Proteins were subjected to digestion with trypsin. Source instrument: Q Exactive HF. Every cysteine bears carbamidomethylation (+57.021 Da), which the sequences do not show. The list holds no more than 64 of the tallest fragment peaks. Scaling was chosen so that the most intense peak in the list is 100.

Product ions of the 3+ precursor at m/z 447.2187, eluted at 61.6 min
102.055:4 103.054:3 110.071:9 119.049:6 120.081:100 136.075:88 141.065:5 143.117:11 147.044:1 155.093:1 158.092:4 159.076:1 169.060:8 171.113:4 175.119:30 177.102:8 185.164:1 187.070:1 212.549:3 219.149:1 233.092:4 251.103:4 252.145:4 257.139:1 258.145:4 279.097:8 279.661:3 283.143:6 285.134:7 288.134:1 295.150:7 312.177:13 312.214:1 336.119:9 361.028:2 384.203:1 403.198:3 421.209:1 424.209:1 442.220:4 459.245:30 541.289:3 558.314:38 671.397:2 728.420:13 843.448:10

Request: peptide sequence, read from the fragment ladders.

Neutral mass 1338.634 Da (precursor m/z 447.2187, 3+).

Take water plus a proton (19.018) as the start and read the y series from the C-terminus:
y1 175.119: +156.101 = R
y2 312.177: +137.058 = H
y3 459.245: +147.068 = F
y4 558.314: +99.069 = V
y5 671.397: +113.083 = L/I
y6 728.420: +57.023 = G
y7 843.448: +115.028 = D
Step from the final y ion to the whole peptide (MH+): 496.19 = unidentified residues

From these steps alone: [496.19 Da]DGLVFHR. L is written for L/I.

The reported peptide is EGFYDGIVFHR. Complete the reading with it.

EGFY weighs 496.196, for the gap of 496.19.
The peptide's calculated mass is 1338.636 Da.

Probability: 99%
Peak identities: 102.06 -> a1 | 110.07 -> immonium H | 120.08 -> immonium F | 136.08 -> immonium Y | 143.12 -> internal GI-CO | 158.09 -> y1-NH3 | 159.08 -> a2 | 169.06 -> b2-H2O | 171.11 -> internal GI | 175.12 -> y1 | 187.07 -> b2 | 251.10 -> internal YD-CO | 257.14 -> internal FH-CO | 279.10 -> internal YD | 279.66 -> y4++ | 285.13 -> internal FH | 295.15 -> y2-NH3 | 312.18 -> y2 | 336.12 -> internal YDG | 384.20 -> internal VFH | 442.22 -> y3-NH3 | 459.25 -> y3 | 541.29 -> y4-NH3 | 558.31 -> y4 | 671.40 -> y5 | 728.42 -> y6 | 843.45 -> y7